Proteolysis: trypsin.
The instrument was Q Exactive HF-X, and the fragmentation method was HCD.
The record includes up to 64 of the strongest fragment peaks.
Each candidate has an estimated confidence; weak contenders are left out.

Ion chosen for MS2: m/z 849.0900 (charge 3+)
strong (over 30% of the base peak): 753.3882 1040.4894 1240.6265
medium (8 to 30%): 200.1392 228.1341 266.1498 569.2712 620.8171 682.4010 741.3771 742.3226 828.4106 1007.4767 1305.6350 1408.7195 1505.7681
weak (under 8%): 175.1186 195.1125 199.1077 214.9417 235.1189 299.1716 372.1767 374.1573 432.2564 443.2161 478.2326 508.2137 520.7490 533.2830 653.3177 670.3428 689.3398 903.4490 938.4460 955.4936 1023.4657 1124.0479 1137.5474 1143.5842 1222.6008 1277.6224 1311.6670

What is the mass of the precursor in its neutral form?
Neutral mass = 3 × (m/z − 1.00728) = 2544.248 Da.

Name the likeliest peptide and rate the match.
NLAPHHASPDPPAPTSASDLHREK
Probability: 99%

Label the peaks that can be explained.
432.2564 -> y3 | 682.4010 -> y5 | 955.4936 -> y8 | 1143.5842 -> y10 | 1240.6265 -> y11 | 620.8171 -> y11 2+ | 1311.6670 -> y12 | 1408.7195 -> y13 | 1505.7681 -> y14 | 753.3882 -> y14 2+ | 1124.0479 -> y21 2+ | 228.1341 -> b2 | 299.1716 -> b3 | 533.2830 -> b5 | 670.3428 -> b6 | 741.3771 -> b7 | 828.4106 -> b8 | 1040.4894 -> b10 | 520.7490 -> b10 2+ | 1137.5474 -> b11 | 569.2712 -> b11 2+ | 1305.6350 -> b13 | 653.3177 -> b13 2+ | 1023.4657 -> b10-NH3 | 200.1392 -> a2 | 195.1125 -> internal-PP | 199.1077 -> internal-PT | 235.1189 -> internal-PH | 266.1498 -> internal-PPA | 372.1767 -> internal-PHH | 443.2161 -> internal-APHH | 478.2326 -> internal-PDPPA

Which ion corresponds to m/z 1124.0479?
The peak at m/z 1124.0479 is assigned to y21 2+, which represents the last 21 residues (PHHASPDPPAPTSASDLHREK), charge 2+.